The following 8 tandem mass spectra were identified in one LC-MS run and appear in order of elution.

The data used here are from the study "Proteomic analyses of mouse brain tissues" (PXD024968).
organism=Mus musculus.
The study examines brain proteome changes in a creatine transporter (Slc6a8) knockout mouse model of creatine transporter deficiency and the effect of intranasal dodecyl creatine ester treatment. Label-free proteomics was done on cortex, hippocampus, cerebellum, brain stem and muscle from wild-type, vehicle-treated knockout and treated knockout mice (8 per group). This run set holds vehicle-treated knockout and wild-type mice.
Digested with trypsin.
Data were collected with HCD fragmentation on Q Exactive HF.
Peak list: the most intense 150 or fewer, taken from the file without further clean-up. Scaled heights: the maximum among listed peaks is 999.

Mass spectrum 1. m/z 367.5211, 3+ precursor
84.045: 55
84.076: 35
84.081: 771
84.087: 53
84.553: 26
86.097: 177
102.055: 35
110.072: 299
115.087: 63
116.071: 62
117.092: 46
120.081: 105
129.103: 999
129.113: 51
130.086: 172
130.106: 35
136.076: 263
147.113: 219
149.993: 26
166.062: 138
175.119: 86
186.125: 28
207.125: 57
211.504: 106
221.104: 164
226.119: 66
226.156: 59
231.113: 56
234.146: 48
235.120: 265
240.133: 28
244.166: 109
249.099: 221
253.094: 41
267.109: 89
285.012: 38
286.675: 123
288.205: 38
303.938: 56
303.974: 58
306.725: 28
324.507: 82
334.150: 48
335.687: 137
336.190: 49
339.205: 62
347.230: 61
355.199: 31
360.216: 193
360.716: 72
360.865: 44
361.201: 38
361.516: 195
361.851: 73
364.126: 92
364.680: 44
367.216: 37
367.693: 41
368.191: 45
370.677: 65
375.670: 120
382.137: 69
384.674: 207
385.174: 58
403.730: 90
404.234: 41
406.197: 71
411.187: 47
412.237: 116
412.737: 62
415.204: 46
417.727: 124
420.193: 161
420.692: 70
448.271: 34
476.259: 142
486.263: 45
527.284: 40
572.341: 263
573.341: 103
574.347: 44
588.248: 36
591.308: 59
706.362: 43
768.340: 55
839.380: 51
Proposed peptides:
1. EHDFRTAPK - 99%
Mass error: +0.4 ppm | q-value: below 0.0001 | Measured neutral mass: 1099.541 Da
Peak labels: 84.045 [immonium E-H2O]; 84.081 [immonium K-NH3]; 102.055 [a1]; 110.072 [immonium H]; 120.081 [immonium F]; 129.103 [y1-H2O]; 129.113 [immonium R]; 130.086 [y1-NH3]; 130.106 [y1-H2O iso1]; 147.113 [y1]; 226.156 [y2-H2O]; 244.166 [y2]; 249.099 [b2-H2O]; 267.109 [b2]; 286.675 [y5++]; 324.507 [y8+++]; 334.150 [b5-H2O++]; 360.216 [y6++]; 360.716 [y6++ iso1]; 361.516 [precursor-H2O+++]; 361.851 [precursor-H2O+++ iso1]; 364.126 [b3-H2O]; 382.137 [b3]; 384.674 [b6-H2O++]; 385.174 [b6-H2O++ iso1]; 417.727 [y7++]; 420.193 [b7-H2O++]; 420.692 [b7-H2O++ iso1]; 476.259 [FRTA internal]; 486.263 [y8++]; 572.341 [y5]; 573.341 [y5 iso1]; 574.347 [y5 iso2]; 768.340 [b6-H2O]; 839.380 [b7-H2O]

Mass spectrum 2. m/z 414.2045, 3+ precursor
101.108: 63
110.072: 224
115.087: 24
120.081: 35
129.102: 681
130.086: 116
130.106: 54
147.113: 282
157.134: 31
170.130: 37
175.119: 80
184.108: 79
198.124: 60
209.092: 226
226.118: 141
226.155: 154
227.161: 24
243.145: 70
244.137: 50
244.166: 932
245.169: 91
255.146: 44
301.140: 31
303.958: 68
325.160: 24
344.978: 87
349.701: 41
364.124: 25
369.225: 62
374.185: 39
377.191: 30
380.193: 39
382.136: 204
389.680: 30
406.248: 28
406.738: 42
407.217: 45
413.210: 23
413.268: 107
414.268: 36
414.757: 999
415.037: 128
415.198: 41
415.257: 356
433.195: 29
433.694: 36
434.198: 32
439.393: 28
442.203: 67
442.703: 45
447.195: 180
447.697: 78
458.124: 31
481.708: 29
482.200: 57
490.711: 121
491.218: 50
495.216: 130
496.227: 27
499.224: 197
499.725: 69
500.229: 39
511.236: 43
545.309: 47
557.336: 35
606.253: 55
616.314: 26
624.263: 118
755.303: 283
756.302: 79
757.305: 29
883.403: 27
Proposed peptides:
1. NKMEIHEDPK - 99%
Mass error: -0.1 ppm | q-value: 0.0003 | Measured neutral mass: 1239.592 Da
Peak labels: 101.108 [immonium K]; 110.072 [immonium H]; 129.102 [y1-H2O]; 130.086 [y1-NH3]; 130.106 [y1-H2O iso1]; 147.113 [y1]; 226.118 [b2-NH3]; 226.155 [y2-H2O]; 227.161 [y2-H2O iso1]; 243.145 [b2]; 244.166 [y2]; 245.169 [y2 iso1]; 364.124 [HED-H2O internal]; 374.185 [b3]; 377.191 [b6++]; 380.193 [EIH internal]; 382.136 [HED internal]; 433.195 [b7-NH3++]; 490.711 [b8-NH3++]; 499.224 [b8++]; 499.725 [b8++ iso1]; 500.229 [b8++ iso2]; 511.236 [MEIH internal]; 616.314 [b5]

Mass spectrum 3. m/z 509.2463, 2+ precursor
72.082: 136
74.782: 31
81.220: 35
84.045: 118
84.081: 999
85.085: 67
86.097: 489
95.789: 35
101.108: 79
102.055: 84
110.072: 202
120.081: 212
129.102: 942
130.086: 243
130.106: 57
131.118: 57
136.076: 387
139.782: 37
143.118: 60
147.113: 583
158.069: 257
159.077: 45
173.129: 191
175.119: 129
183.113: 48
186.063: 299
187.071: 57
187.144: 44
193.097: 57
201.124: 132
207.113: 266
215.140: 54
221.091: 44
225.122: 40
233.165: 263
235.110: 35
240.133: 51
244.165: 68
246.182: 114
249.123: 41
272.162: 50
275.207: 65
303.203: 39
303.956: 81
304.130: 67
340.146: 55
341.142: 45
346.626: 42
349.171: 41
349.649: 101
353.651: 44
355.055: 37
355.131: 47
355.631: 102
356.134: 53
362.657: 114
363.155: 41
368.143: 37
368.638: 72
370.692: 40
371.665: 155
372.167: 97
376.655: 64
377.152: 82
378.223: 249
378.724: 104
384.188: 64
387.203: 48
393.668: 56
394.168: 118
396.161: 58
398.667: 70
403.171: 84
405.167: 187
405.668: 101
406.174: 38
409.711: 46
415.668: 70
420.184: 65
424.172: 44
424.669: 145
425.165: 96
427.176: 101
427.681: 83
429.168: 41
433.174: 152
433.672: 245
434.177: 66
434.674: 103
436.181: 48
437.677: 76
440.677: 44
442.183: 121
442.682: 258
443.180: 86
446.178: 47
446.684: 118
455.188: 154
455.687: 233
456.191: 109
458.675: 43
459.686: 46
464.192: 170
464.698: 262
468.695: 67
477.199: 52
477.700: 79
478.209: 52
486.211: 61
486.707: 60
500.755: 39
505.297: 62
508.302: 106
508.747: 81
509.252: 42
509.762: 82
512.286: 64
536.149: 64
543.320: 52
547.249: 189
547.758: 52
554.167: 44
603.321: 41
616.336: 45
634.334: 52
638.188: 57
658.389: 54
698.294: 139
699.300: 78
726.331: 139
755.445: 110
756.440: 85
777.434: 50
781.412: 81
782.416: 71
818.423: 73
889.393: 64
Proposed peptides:
1. KYTFESDK - 90%
Mass error: -3.4 ppm | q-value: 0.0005 | Measured neutral mass: 1016.478 Da
Peak labels: 84.045 [immonium E-H2O]; 84.081 [immonium K-NH3]; 85.085 [immonium K-NH3 iso1]; 101.108 [a1]; 102.055 [immonium E]; 120.081 [immonium F]; 129.102 [y1-H2O]; 130.086 [y1-NH3]; 130.106 [y1-H2O iso1]; 136.076 [immonium Y]; 147.113 [y1]; 349.171 [y3]; 478.209 [y4]; 726.331 [y6]; 889.393 [y7]

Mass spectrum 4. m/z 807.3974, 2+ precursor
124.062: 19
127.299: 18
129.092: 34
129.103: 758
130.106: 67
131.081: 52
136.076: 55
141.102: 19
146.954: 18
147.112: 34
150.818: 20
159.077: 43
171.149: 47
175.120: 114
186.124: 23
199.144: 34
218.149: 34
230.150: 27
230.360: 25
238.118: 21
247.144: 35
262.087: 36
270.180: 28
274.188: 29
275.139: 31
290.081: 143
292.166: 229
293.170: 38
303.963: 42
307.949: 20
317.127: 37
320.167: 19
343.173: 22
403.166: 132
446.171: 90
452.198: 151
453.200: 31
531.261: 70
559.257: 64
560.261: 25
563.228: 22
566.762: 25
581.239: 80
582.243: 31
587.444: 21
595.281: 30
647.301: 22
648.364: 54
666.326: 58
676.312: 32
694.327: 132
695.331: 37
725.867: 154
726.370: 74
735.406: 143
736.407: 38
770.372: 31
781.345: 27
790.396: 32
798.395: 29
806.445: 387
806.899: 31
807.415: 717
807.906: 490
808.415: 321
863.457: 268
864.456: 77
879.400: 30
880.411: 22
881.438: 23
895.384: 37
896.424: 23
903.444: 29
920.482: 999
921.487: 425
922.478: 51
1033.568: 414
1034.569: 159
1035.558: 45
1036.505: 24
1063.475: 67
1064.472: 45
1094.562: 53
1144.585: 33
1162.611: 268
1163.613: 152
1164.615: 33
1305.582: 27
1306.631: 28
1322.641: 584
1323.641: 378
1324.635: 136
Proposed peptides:
1. YKC[+57.0215]EIGGASSSSIVR - 99%
Mass error: -4.7 ppm | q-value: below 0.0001 | Measured neutral mass: 1612.780 Da
Peak labels: 131.081 [AS-CO internal]; 136.076 [immonium Y]; 159.077 [AS internal]; 175.120 [y1]; 262.087 [C[+57.0215]E-CO internal]; 274.188 [y2]; 275.139 [b2-NH3]; 290.081 [C[+57.0215]E internal]; 292.166 [b2]; 293.170 [b2 iso1]; 403.166 [C[+57.0215]EI internal]; 452.198 [b3]; 453.200 [b3 iso1]; 531.261 [KC[+57.0215]EI internal]; 563.228 [b4-H2O]; 581.239 [b4]; 582.243 [b4 iso1]; 648.364 [y6]; 666.326 [a5]; 676.312 [b5-H2O]; 694.327 [b5]; 695.331 [b5 iso1]; 725.867 [y14++]; 726.370 [y14++ iso1]; 735.406 [y7]; 736.407 [y7 iso1]; 798.395 [precursor-H2O++]; 863.457 [y9]; 864.456 [y9 iso1]; 879.400 [b8]; 880.411 [b8 iso1]; 920.482 [y10]; 921.487 [y10 iso1]; 1033.568 [y11]; 1034.569 [y11 iso1]; 1162.611 [y12]; 1163.613 [y12 iso1]; 1164.615 [y12 iso2]; 1322.641 [y13]; 1323.641 [y13 iso1]; 1324.635 [y13 iso2]

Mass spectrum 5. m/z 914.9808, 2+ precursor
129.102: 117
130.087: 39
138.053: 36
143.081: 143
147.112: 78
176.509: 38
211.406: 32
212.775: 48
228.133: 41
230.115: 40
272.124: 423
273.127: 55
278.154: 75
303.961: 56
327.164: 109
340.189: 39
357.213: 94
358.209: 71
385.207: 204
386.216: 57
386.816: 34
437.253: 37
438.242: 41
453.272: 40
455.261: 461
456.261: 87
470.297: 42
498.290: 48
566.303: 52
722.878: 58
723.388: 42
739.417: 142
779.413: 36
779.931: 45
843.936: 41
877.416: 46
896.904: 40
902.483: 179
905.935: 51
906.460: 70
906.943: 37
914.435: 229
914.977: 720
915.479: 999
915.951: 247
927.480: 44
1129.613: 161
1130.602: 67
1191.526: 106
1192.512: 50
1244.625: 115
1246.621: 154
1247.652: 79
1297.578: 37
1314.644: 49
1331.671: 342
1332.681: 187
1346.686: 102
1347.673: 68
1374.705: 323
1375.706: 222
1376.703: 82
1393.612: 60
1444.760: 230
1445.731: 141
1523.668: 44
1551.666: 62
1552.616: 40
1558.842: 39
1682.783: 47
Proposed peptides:
1. AAEILSDNIYRQPPNK - 99%
Mass error: -0.5 ppm | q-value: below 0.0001 | Measured neutral mass: 1827.947 Da
Peak labels: 129.102 [y1-H2O]; 130.087 [y1-NH3]; 143.081 [b2]; 147.112 [y1]; 228.133 [NI internal]; 272.124 [b3]; 273.127 [b3 iso1]; 357.213 [a4]; 358.209 [y3]; 385.207 [b4]; 437.253 [y4-H2O]; 438.242 [y4-NH3]; 455.261 [y4]; 456.261 [y4 iso1]; 470.297 [a5]; 498.290 [b5]; 566.303 [y5-NH3]; 722.878 [y12++]; 739.417 [y6]; 779.413 [y13++]; 843.936 [y14++]; 902.483 [y7]; 906.460 [precursor-NH3++]; 914.977 [precursor++]; 915.479 [precursor++ iso1]; 927.480 [b9]; 1129.613 [y9]; 1244.625 [y10]; 1246.621 [b11]; 1314.644 [y11-NH3]; 1331.671 [y11]; 1332.681 [y11 iso1]; 1374.705 [b12]; 1375.706 [b12 iso1]; 1376.703 [b12 iso2]; 1444.760 [y12]

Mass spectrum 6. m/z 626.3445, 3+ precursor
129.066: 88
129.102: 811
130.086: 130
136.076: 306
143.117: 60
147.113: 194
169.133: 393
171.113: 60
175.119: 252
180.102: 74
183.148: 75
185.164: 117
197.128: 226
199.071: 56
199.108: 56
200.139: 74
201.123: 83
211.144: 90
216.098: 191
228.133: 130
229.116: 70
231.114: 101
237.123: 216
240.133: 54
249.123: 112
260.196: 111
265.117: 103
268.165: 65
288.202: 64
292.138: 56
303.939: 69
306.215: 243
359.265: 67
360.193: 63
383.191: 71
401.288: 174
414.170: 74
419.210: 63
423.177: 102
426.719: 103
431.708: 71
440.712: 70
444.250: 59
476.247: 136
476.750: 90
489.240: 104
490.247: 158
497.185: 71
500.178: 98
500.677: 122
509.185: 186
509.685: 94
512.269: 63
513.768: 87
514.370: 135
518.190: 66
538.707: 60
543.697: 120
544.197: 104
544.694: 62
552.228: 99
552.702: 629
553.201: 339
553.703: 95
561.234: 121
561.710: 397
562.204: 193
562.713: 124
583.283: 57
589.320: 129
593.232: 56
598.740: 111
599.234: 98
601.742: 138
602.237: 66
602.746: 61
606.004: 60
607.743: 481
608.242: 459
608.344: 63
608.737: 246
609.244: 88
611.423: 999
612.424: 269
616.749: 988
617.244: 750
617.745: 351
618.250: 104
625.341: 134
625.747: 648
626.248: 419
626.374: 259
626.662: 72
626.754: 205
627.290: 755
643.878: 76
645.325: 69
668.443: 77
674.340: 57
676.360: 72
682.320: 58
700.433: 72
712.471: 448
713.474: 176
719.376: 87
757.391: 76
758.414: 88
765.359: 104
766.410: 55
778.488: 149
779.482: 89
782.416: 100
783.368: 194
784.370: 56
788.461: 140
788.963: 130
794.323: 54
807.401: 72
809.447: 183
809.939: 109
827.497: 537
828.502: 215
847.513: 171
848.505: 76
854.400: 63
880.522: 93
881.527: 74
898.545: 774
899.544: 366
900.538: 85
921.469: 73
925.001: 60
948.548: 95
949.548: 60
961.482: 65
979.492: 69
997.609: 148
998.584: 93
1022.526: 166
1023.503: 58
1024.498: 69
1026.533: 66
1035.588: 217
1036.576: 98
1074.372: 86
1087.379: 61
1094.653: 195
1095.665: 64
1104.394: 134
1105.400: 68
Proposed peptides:
1. M[+15.9949]KDKYTPVADTPILIR - 99%
Mass error: -0.6 ppm | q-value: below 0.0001 | Measured neutral mass: 1876.012 Da
Peak labels: 136.076 [immonium Y]; 175.119 [y1]; 268.165 [PVA internal]; 288.202 [y2]; 306.215 [y5++]; 383.191 [PVAD internal]; 401.288 [y3]; 431.708 [b7-H2O++]; 440.712 [b7++]; 490.247 [b8++]; 514.370 [y4]; 583.283 [b10++]; 611.423 [y5]; 612.424 [y5 iso1]; 682.320 [b5]; 712.471 [y6]; 713.474 [y6 iso1]; 719.376 [b6-CH4SO]; 765.359 [b6-H2O]; 783.368 [b6]; 784.370 [b6 iso1]; 827.497 [y7]; 828.502 [y7 iso1]; 880.522 [y8-H2O]; 881.527 [y8-H2O iso1]; 961.482 [b8-H2O]; 979.492 [b8]; 997.609 [y9]; 1094.653 [y10]; 1095.665 [y10 iso1]

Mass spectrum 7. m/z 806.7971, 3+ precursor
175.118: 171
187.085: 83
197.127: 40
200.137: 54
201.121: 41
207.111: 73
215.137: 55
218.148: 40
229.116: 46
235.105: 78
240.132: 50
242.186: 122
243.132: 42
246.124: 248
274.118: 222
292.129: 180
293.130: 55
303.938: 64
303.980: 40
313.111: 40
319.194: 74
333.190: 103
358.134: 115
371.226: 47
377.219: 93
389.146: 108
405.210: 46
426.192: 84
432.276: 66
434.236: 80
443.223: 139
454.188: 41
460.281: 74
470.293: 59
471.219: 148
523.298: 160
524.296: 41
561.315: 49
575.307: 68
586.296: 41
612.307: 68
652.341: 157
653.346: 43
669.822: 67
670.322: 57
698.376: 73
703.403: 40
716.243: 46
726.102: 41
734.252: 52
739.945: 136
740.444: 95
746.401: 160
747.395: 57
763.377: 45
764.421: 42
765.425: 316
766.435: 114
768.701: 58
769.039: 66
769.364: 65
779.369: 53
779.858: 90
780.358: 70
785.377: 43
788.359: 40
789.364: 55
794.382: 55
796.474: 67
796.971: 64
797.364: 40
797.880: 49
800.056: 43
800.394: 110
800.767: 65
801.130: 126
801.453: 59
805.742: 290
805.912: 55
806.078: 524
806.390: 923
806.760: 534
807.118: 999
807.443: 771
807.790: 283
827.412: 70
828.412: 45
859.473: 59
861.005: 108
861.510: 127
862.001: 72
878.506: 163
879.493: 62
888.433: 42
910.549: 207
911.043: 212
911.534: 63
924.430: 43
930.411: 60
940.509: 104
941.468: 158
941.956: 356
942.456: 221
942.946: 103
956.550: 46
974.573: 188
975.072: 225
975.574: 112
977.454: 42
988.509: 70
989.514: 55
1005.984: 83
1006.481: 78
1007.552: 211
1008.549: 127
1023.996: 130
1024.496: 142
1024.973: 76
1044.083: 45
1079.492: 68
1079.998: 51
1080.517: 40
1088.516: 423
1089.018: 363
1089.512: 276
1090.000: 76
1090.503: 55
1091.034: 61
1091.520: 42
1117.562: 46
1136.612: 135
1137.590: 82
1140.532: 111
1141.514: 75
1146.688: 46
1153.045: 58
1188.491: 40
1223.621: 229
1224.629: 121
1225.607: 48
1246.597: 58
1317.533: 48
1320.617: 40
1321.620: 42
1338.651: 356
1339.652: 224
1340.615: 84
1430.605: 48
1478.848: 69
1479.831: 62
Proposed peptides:
1. AGDNIKVEIPVLGRPKPTVTWK - 90%
Mass error: -4.1 ppm | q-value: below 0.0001 | Measured neutral mass: 2417.369 Da
Peak labels: 333.190 [y2]; 358.134 [b4]; 405.210 [b8-H2O++]; 434.236 [y3]; 443.223 [a5]; 454.188 [b5-NH3]; 471.219 [b5]; 698.376 [b7]; 739.945 [y13++]; 740.444 [y13++ iso1]; 796.474 [y14++]; 796.971 [y14++ iso1]; 801.130 [precursor-NH3+++]; 827.412 [b8]; 828.412 [b8 iso1]; 861.005 [y15++]; 861.510 [y15++ iso1]; 910.549 [y16++]; 911.043 [y16++ iso1]; 940.509 [b9]; 956.550 [y8]; 974.573 [y17++]; 975.072 [y17++ iso1]; 975.574 [y17++ iso2]; 1136.612 [b11]; 1478.848 [y13]
Likely co-fragmented peptide: IKEVTERAEDEEEINAELTAK [z=3] - 218.148 [y2]; 242.186 [b2]; 319.194 [y3]; 371.226 [b3]; 432.276 [y4]; 470.293 [b4]; 746.401 [y7]; 1117.562 [y10]

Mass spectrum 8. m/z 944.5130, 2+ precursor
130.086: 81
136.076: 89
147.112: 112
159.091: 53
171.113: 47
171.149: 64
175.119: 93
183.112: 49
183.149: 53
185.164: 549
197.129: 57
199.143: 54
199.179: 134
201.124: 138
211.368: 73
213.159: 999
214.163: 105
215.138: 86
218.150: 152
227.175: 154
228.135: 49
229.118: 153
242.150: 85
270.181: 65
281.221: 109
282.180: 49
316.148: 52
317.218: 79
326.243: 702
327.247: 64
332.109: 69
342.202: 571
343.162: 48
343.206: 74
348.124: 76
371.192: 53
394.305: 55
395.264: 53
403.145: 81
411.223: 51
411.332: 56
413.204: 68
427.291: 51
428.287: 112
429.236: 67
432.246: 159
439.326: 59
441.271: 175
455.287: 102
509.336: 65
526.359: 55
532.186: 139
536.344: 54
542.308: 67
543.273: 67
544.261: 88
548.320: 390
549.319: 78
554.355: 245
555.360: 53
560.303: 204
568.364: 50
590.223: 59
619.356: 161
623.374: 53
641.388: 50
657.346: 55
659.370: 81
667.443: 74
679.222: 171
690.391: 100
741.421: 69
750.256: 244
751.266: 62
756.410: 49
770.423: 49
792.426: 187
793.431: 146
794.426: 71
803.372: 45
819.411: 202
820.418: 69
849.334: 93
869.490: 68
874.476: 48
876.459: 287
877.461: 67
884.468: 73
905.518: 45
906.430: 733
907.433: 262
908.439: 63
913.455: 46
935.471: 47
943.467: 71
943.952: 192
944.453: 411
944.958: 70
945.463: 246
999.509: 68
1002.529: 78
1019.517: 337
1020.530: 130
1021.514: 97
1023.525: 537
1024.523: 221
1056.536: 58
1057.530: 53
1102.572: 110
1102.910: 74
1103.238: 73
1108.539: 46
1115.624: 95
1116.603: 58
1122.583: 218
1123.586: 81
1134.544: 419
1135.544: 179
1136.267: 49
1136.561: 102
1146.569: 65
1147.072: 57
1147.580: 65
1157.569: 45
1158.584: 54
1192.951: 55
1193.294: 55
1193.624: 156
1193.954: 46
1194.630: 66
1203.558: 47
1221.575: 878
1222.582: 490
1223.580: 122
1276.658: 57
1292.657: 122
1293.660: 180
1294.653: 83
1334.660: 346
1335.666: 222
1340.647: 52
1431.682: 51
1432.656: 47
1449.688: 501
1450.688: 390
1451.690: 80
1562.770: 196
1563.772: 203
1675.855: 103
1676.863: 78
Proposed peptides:
1. LVLLDLSDISC[+57.0215]VQDVAK - 90%
Mass error: +4.8 ppm | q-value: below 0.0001 | Measured neutral mass: 1887.011 Da
Peak labels: 130.086 [y1-NH3]; 147.112 [y1]; 171.113 [VA internal]; 185.164 [a2]; 199.179 [LL-CO internal]; 201.124 [y2-NH3]; 213.159 [b2]; 214.163 [b2 iso1]; 218.150 [y2]; 227.175 [LL internal]; 228.135 [VQ internal]; 229.118 [LD internal]; 316.148 [DLS internal]; 317.218 [y3]; 326.243 [b3]; 327.247 [b3 iso1]; 342.202 [LLD internal]; 343.162 [VQD internal]; 343.206 [LLD internal iso1]; 411.332 [a4]; 429.236 [LDLS internal]; 432.246 [y4]; 439.326 [b4]; 441.271 [VLLD internal]; 455.287 [LLDL internal]; 526.359 [a5]; 536.344 [b5-H2O]; 543.273 [y5-NH3]; 554.355 [b5]; 555.360 [b5 iso1]; 560.303 [y5]; 659.370 [y6]; 667.443 [b6]; 869.490 [b8]; 906.430 [y8]; 907.433 [y8 iso1]; 908.439 [y8 iso2]; 1019.517 [y9]; 1020.530 [y9 iso1]; 1134.544 [y10]; 1135.544 [y10 iso1]; 1203.558 [y11-H2O]; 1221.575 [y11]; 1222.582 [y11 iso1]; 1223.580 [y11 iso2]; 1334.660 [y12]; 1335.666 [y12 iso1]; 1431.682 [y13-H2O]; 1432.656 [y13-NH3]; 1449.688 [y13]; 1450.688 [y13 iso1]; 1451.690 [y13 iso2]; 1562.770 [y14]; 1563.772 [y14 iso1]; 1675.855 [y15]; 1676.863 [y15 iso1]